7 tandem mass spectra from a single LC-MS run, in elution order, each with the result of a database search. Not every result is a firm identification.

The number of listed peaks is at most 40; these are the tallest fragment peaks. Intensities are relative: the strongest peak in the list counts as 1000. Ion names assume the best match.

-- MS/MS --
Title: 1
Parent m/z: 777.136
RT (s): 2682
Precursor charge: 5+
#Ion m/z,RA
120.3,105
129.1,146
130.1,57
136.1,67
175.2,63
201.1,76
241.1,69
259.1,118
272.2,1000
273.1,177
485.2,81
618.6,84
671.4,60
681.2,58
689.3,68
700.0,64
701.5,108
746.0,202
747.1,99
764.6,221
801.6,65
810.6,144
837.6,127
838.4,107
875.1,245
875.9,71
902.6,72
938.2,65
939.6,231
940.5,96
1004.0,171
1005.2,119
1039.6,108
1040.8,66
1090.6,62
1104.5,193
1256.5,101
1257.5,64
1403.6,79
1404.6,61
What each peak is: imm. F (120.3); y1 (175.2); y2 (272.2); b12++ (681.2); b6 (689.3); b13++ (746.0); y13++ (764.6); b14++ (810.6); y7 or y14++ (837.6); b15++ (875.1); y16++ (938.2); b16++ (939.6); b17++ (1004.0); b18++ (1039.6)
Proposed peptide: KSSVMRENENGEEEEEEAEFGEEDLFHQQGDPR with an M+1 precursor
Reliability: high, 85%
Also possible: none

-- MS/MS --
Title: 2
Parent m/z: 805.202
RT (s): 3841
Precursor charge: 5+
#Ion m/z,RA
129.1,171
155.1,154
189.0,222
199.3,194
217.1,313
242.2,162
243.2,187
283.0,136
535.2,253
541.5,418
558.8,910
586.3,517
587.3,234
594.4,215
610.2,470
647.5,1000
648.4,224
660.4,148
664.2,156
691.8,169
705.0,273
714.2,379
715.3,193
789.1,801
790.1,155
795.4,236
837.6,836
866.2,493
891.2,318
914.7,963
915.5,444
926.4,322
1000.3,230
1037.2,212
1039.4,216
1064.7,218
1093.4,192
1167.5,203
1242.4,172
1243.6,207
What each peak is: y1-H2O (129.1); a2 (189.0); b2 (217.1); y10++ (541.5); y12++ (647.5); y13++ or b14-H2O++ (705.0); y6 (714.2); y6 M+1 (715.3); y15++ (789.1); y16++ (837.6); y17++ or y25+++ (866.2); b17++ (891.2); y18++ (914.7); y20++ (1000.3); y21++ (1064.7); y34+++ (1167.5); b12 (1242.4)
Proposed peptide: SEGTFGIHVAENPSIQLLEGNPGPPADPDGGPRPQADRK with an M+1 precursor
Reliability: low, 60%
Also possible: SEGTFGIHVAEN[+0.9840]PSIQLLEGNPGPPADPDGGPRPQADRK (very low, 10%); SEGTFGIHVAENPSIQLLEGN[+0.9840]PGPPADPDGGPRPQADRK (very low, 5%)

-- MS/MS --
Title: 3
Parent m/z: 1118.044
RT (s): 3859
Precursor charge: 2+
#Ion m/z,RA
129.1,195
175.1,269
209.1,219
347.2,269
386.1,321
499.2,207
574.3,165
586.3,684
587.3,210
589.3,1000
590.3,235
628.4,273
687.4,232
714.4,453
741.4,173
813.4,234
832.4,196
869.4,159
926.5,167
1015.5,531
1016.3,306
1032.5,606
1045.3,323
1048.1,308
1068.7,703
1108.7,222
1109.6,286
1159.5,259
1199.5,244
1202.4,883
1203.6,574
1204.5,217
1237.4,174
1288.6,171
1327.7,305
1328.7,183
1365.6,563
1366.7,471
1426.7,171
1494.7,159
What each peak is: y1 (175.1); b4 (386.1); b5 (499.2); y5 (589.3); y5 M+1 (590.3); b6 (628.4); b7 (741.4); b8 (869.4); b9-NH3 (1015.5); b9 (1032.5); precursor-H2O++ (1108.7); y11 (1202.4); y11 M+1 (1203.6); y12 (1365.6); y12 M+1 (1366.7)
Proposed peptide: NGDVIELKYPLNCADPTSER with an M+1 precursor
Reliability: high, 90%
Also possible: none

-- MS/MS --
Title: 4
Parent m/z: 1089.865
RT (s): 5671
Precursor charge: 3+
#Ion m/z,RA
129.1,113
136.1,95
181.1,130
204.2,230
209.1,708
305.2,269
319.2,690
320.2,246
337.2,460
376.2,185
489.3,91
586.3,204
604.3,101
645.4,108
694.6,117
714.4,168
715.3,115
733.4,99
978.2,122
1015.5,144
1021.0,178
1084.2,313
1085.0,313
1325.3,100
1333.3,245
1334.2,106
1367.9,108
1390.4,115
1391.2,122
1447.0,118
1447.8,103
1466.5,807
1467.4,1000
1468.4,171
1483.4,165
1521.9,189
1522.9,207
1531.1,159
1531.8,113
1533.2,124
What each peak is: y1-H2O (129.1); imm. Y (136.1); a2 (181.1); y2 (204.2); b2 (209.1); y3 (305.2); b3-H2O or y6++ (319.2); b3 (337.2); y4 (376.2); y5 (489.3); b12++ (604.3); y27+++ (978.2); precursor-H2O+++ (1084.2); b25++ (1390.4); b26++ (1447.0); y27++ (1466.5); b28++ (1533.2)
Proposed peptide: HAQPTCPGAQLCT[-18.0106]VYYASLNFRDIM[+15.9949]LATGK
Reliability: very low, 15%
Also possible: HAQPTCPGAQLCTVYYASLNFRD[-18.0106]IM[+15.9949]LATGK (very low, 10%); HAQPTCPGAQLCTVYYAS[-18.0106]LNFRDIM[+15.9949]LATGK (very low, 10%)
The doubt is over which residue is modified.

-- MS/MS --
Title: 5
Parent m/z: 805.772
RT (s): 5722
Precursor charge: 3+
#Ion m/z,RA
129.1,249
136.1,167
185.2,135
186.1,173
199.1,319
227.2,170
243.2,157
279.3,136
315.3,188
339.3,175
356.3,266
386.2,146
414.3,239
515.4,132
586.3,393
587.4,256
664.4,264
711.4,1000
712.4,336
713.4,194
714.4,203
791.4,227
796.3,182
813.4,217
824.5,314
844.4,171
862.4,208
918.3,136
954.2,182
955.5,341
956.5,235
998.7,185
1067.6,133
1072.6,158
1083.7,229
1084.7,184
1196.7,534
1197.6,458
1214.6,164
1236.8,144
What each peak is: imm. Y (136.1); b2-NH3 (199.1); y7++ (356.3); y5 (515.4); b6 (664.4); y7 (711.4); y7 M+1 (712.4); b14++ (796.3); y8 (824.5); b8-H2O (844.4); b8 (862.4); y9 (955.5); y9 M+1 (956.5); b10 (1072.6); y10 (1083.7); y10 M+1 (1084.7); y11 (1214.6)
Proposed peptide: KSGYEVPTPIQMQMIPVGLLGR with an M+1 precursor
Reliability: high, 90%
Also possible: none

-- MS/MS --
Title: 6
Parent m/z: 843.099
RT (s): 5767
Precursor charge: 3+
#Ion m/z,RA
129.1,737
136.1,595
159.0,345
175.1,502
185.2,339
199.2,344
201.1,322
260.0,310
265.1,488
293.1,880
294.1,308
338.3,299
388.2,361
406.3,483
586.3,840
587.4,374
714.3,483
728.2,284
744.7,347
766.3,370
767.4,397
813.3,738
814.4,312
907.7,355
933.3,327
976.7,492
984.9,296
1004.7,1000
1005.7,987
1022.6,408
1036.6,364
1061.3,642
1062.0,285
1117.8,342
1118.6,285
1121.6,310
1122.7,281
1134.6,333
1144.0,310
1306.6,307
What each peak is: imm. Y (136.1); imm. W (159.0); y1 (175.1); a2 (265.1); b2 (293.1); y2 (338.3); b3-H2O (388.2); b3 (406.3); y5 (766.3); y17++ (1004.7); y7 (1022.6); y18++ (1061.3); y19++ (1117.8); y8 (1121.6)
Proposed peptide: EYLLGSTAEEKAIVQQWLEYR with an M+1 precursor
Reliability: moderate, 65%
Also possible: EYLLGSTAEEKAIVQ[+0.9840]QWLEYR (very low, 5%)

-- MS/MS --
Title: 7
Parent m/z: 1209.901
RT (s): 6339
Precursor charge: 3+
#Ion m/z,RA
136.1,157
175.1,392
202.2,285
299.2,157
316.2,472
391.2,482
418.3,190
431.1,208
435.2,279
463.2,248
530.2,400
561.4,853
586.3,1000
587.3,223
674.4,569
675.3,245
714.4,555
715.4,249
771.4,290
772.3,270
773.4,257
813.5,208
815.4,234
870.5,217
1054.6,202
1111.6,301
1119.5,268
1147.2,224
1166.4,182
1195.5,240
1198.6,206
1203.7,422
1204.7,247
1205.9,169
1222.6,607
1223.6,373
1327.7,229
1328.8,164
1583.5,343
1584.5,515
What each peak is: imm. Y (136.1); y1 (175.1); b2 (202.2); b4 (316.2); y3 (391.2); a5 (435.2); b5 (463.2); b10++ (530.2); y5 (561.4); y6 (674.4); y6 M+1 (675.3); y7 (773.4); b8 (815.4); y22++ (1203.7); b11 (1222.6); b11 M+1 (1223.6); y28++ (1583.5)
Proposed peptide: NSGGFPVRFPYPCTQT[-18.0106]ELAM[+15.9949]IGEEECVLGLTDR
Reliability: very low, 5%
Also possible: NSGGFPVRFPYPCT[-18.0106]QTELAM[+15.9949]IGEEECVLGLTDR (very low, 5%); NSGGFPVRFPYPCTQTE[-18.0106]LAM[+15.9949]IGEEECVLGLTDR (very low, 5%); NSGGFPVRFPYPCTQTELAM[+15.9949]IGE[-18.0106]EECVLGLTDR (very low, 5%)
The doubt is over which residue is modified.

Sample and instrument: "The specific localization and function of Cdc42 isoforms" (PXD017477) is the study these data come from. The sample comes from Homo sapiens. The study asks whether the two splice isoforms of CDC42, the ubiquitous (CDC42u) and the brain isoform (CDC42b), bind different partners. GFP-tagged constitutively active forms of each isoform, and a GFP-only control, were expressed in HEK cells and pulled down with GFP-Trap beads. Co-precipitated proteins were identified by LC-MS/MS with 4 replicates per condition. Experimental condition: strain: HEK; material: cell lysate; extract: GFP-Trap immunoprecipitation, on-bead trypsin/LysC digest; time: 2 days after transfection. Protease: trypsin. Run on Orbitrap Fusion, fragmented with HCD. Fragment masses are of low resolution, good to about 0.5 m/z.